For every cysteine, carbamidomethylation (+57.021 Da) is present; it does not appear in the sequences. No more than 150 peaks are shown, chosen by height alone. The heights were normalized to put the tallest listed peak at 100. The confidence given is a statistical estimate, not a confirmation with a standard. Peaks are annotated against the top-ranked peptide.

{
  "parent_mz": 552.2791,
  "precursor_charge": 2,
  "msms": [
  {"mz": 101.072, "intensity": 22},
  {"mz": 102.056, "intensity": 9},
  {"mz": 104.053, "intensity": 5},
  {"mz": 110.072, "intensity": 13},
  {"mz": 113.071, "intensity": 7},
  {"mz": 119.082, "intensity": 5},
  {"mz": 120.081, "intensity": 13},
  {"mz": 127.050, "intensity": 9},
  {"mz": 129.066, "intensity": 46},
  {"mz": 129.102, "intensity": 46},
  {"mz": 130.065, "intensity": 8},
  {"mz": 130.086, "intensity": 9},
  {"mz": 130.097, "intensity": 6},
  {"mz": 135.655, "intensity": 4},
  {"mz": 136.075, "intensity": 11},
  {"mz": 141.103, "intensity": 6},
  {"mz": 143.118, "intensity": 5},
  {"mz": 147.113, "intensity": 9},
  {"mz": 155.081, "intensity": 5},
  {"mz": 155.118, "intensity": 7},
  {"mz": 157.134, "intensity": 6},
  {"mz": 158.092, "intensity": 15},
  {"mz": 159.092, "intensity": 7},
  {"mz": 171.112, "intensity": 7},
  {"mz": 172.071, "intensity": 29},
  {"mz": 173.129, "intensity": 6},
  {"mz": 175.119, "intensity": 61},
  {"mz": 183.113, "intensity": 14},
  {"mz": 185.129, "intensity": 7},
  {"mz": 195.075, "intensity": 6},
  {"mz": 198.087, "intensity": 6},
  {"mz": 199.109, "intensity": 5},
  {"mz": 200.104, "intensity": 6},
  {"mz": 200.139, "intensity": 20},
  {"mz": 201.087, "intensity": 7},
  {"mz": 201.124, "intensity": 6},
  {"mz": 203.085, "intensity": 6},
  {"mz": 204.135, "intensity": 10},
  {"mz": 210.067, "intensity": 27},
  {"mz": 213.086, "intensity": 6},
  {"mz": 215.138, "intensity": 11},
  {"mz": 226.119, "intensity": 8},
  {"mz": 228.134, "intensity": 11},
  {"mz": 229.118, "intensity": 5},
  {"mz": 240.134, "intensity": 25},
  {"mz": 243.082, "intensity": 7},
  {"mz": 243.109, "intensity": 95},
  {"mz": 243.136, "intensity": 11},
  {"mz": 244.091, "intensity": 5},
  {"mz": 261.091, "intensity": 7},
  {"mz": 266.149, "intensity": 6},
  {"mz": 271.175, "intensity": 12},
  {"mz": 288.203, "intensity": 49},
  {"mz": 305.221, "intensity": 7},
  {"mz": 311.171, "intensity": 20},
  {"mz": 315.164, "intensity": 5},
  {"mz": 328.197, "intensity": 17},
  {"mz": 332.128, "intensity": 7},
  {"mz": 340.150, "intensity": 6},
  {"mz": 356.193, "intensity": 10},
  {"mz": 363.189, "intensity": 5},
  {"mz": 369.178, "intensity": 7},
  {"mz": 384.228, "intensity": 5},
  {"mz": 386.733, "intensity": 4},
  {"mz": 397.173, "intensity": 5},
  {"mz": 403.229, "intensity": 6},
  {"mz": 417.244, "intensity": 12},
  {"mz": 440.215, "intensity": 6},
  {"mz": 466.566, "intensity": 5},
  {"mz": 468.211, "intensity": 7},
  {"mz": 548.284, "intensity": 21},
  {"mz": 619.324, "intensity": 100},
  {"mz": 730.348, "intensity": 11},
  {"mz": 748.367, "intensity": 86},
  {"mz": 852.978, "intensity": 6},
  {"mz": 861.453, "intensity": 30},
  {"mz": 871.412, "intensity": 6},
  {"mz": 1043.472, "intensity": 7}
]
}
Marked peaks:
- 175.119: y1
- 288.203: y2
- 417.244: y3
- 548.284: y4
- 619.324: y5
- 748.367: y6
- 861.453: y7
- 129.066: b2
- 243.109: b3
- 356.193: b4
- 158.092: y1-NH3
- 271.175: y2-NH3
- 468.211: b5-NH3
- 101.072: a2
- 328.197: a4
- 172.071: int. GN
- 200.139: int. NL-CO
- 201.087: int. EA
- 203.085: int. AM
- 215.138: int. LE-CO
- 228.134: int. NL
- 243.082: int. ME-H2O
- 243.136: int. LE
- 261.091: int. ME
- 332.128: int. EAM
- 102.056: imm(E)
- 104.053: imm(M)
Possible peptides:
* AGNLEAMELR | 99%
Chemical formula: C45H78N14O16S | Theoretical neutral mass: 1102.5441 Da | Precursor error: -0.4 ppm | Cleavages seen: 8 of 9 | Protein: Outer-membrane lipoprotein carrier protein (lolA, Q0KDL8) | Location: 164-173 | Measured neutral mass: 1102.544 Da | Residues the ladder does not order: A1-G2

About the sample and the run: The origin of the sample is Cupriavidus necator H16. Sample conditions: strain: Re2058/pCB113 (derived from H16); material: promoter pull-down eluate from crude protein extract; medium: mineral salts medium with canola oil and urea; treatment: promoter DNA pull-down. Cleaved with trypsin. MS instrument: Q Exactive HF. Processing: isotope clusters collapsed and converted to charge 1; other peaks left as measured.